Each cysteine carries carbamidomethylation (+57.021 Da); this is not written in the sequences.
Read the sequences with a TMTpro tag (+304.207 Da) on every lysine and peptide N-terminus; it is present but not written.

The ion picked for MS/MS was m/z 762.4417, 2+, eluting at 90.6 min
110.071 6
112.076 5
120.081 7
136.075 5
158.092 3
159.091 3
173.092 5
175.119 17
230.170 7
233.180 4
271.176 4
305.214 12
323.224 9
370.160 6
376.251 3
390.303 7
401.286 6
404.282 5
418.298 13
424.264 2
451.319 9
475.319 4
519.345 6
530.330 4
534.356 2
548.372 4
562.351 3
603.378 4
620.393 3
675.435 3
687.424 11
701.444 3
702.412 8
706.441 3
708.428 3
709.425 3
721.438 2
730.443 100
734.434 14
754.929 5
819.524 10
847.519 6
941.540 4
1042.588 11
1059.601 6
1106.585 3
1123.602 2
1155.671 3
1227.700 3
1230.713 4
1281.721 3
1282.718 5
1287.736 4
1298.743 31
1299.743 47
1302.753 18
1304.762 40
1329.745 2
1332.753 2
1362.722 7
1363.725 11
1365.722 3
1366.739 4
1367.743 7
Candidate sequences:
1. LTTNIM(+15.99)EILR (high, 99%)
Chemical formula: C60[13C]7H119N15[15N]2O20S
Theoretical neutral mass: 1522.8714 Da
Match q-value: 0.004
Taxon: Homo sapiens
Measured neutral mass: 1522.869 Da
Specificity: one end was not made by the enzyme
Order not fixed by the main ion series: none
Fragment ions:
ion	m/z
y1	175.119
y3	401.286
y4	530.330
y9	1106.585
b1	418.298
b2	519.345
b3	620.393
b4	734.434
b5	847.519
b7	1123.602
y1-17	158.092
y2-17	271.176
y8-64	941.540
y9-64	1042.588
b7-64	1059.601
a1	390.303
a4	706.441
a5	819.524
parent-64(2+)	730.443
cleaved tag	305.214

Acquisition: Derived from Homo sapiens. The peptides come from proteins digested with trypsin. Instrument = Orbitrap Exploris 480; fragmentation = HCD.